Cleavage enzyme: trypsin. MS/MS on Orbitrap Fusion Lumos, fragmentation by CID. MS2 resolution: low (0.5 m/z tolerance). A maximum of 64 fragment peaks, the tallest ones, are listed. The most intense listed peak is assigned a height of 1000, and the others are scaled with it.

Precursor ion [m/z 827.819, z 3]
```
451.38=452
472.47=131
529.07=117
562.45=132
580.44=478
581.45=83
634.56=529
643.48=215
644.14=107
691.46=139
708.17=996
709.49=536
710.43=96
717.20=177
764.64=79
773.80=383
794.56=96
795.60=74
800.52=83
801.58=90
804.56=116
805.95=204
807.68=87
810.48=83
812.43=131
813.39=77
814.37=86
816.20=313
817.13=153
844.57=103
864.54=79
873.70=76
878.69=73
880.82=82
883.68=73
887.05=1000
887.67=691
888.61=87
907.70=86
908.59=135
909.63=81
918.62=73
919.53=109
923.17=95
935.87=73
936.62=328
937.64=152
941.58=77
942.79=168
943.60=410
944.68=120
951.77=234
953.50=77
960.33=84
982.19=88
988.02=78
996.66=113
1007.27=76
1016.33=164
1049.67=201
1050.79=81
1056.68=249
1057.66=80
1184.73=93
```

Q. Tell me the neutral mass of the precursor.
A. Evaluating 3 × (m/z − 1.00728) gives 2480.435 Da.

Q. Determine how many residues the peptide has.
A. 16 residues in total.

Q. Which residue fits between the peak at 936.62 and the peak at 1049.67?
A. Gap 113.05: leucine or isoleucine (L/I), residue mass 113.08.

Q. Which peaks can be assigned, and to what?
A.
y1: 451.38
y2: 580.44
y3: 709.49
y5: 936.62
y6: 1049.67
b5: 844.57
b6: 943.60
b7: 1056.68
b8: 1184.73
b9 2+: 643.48
b10 2+: 717.20
b11 2+: 773.80
b13 2+: 887.05
b14 2+: 951.77
b15 2+: 1016.33
y2-H2O: 562.45
y3-H2O: 691.46
y4-H2O: 804.56
y5-H2O: 918.62
y5-NH3: 919.53
b10-H2O 2+: 708.17
b11-H2O 2+: 764.64
b14-H2O 2+: 942.79
b15-H2O 2+: 1007.27
b9-H2O 2+ or b3: 634.56
y2 iso1: 581.45
y3 iso1: 710.43
y5 iso1: 937.64
b6 iso1: 944.68
y6 iso1: 1050.79
b7 iso1: 1057.66

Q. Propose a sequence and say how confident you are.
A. [+304.2071]-SELPLVIQTFLNLEEK[+304.2071]
Confidence: 0.99

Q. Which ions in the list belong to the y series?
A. y1, y2, y3, y5 and y6.

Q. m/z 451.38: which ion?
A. The m/z 451.38 peak is y1, meaning the last residue (K), charge 1+.

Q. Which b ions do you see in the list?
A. b5, b6, b7, b8, b9, b10, b11, b13, b14 and b15.